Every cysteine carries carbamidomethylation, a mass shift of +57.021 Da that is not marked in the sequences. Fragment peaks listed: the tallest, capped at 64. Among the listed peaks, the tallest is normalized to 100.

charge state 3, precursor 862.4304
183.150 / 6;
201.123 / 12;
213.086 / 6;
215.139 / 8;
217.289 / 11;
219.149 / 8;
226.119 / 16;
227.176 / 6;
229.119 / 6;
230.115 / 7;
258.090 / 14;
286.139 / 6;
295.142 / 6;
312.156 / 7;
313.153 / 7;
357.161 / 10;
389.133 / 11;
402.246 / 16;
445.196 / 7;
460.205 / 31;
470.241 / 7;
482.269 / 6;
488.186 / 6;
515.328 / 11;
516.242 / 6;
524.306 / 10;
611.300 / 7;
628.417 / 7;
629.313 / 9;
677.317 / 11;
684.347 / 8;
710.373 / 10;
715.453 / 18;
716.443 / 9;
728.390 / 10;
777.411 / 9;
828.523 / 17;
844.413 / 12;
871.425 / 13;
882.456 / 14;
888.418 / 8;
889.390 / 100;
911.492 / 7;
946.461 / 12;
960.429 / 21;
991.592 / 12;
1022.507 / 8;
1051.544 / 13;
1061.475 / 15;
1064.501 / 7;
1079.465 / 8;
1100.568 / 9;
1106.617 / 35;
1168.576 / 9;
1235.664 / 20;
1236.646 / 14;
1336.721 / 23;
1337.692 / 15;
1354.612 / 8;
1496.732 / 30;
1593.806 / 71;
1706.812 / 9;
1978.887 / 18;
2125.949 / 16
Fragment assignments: 677.32 is y6 | 889.39 is y8 | 445.20 is y8²⁺ | 960.43 is y9 | 1061.48 is y10 | 286.14 is b3 | 629.31 is b6 | 728.39 is b7 | 888.42 is b8 | 611.30 is b6-H2O | 710.37 is b7-H2O | 357.16 is internal VCP | 470.24 is internal LVCP | 524.31 is internal PVLVD
Best candidate: ADVETLVCPVLVDLTAPDSNDDVK, strong, 90%
Molecular formula: C110H181N27O42S
Calculated monoisotopic mass: 2584.2578 Da
Explained intensity: 26%
Backbone bonds with an ion: 8 of 23
Protein: Serine/threonine-protein phosphatase 4 regulatory subunit 1 (ppp4r1, Q7ZUL5)
Neutral mass: 2584.269 Da
Order not shown by the fragments: A1-V3, E4-L6, P9-L14, P17-D18, S19-K24

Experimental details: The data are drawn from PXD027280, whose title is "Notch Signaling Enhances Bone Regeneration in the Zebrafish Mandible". Sample source (organism): Danio rerio. Recorded for this sample: material: regenerating mandible tissue. Enzyme: trypsin. The mass spectrometer used for acquisition was Q Exactive HF. Multiply charged fragments may be listed at their singly charged m/z, since the data were charge-deconvoluted.